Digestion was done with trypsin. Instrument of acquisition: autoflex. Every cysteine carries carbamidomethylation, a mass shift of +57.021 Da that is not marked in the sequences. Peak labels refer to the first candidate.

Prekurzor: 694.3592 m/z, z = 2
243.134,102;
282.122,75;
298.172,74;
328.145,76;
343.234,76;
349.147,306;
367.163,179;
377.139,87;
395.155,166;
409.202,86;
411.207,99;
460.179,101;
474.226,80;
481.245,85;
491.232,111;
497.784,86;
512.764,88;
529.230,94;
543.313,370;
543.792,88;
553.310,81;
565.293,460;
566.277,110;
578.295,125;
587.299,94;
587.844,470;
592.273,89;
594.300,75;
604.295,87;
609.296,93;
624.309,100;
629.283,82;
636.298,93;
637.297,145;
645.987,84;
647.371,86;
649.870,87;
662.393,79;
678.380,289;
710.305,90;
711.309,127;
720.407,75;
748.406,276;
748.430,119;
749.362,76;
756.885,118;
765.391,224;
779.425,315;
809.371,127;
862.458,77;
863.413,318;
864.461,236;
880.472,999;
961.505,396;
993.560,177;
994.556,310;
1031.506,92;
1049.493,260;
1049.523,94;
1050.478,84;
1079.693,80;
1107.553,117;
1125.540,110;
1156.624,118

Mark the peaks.
a4 at 367.16, b4-H2O at 377.14, b4 at 395.16, y3 at 409.20, y5 at 565.29, b6 at 609.30, y6 at 678.38, y7 at 779.43, y8-H2O at 862.46, y8 at 880.47, b10-H2O at 961.51, y9 at 993.56, y10 at 1156.62

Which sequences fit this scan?
SGSYITTIGVDFK
Est. probability: 99%

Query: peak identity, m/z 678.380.
At m/z 678.380 the ion is y6, which denotes the last 6 residues (IGVDFK), charge 1+.

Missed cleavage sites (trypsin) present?
It has none.

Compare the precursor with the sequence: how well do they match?
A theoretical m/z of 694.3588 puts the error at +0.5 ppm.